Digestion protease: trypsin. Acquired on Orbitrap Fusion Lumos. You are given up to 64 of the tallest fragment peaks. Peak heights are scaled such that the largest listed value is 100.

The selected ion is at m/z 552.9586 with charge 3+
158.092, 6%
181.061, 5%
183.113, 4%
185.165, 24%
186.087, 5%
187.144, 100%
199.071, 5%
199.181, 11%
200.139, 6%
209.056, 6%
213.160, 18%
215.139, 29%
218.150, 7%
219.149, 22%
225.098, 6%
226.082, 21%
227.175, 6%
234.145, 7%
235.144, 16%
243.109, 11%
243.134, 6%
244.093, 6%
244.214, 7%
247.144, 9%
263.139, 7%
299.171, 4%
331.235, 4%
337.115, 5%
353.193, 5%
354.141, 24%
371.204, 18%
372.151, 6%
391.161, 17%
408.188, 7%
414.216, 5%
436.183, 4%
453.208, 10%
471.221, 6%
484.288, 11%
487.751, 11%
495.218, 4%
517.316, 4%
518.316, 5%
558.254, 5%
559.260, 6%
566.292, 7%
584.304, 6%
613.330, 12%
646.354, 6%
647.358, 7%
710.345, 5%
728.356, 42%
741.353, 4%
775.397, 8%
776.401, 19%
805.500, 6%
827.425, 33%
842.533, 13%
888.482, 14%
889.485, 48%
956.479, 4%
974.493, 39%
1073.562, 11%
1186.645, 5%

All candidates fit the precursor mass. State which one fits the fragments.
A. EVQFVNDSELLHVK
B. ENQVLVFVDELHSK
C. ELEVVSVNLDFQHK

Answer: B
Match counts for b and y ions: 0 for A, 15 for B and 2 for C.

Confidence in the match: high, 99%
Fragment annotation:
  728.356 y(6)+
  974.493 y(8)+
  827.425 y(7)+
  354.141 b(3)-H2O+
  226.082 b(2)-H2O+
  371.204 y(3)+
  613.330 y(5)+
  1073.562 y(9)+
  484.288 y(4)+
  487.751 y(8)++
  453.208 b(4)-H2O+
  234.145 y(2)+
  566.292 b(5)-H2O+
  372.151 b(3)+
  244.093 b(2)+
  471.221 b(4)+
  584.304 b(5)+
  353.193 y(3)-H2O+
  710.345 y(6)-H2O+
  414.216 y(7)++
  1186.645 y(10)+
  495.218 internal-DELH
  956.479 y(8)-H2O+
Probable co-eluting peptide: TLLEEWIAK, 2+, precursor 551.81. Ions: b(2)+ 215.139, y(2)+ 218.150, y(3)+ 331.235, y(4)+ 517.316, y(5)+ 646.354, y(6)+ 775.397, y(7)+ 888.482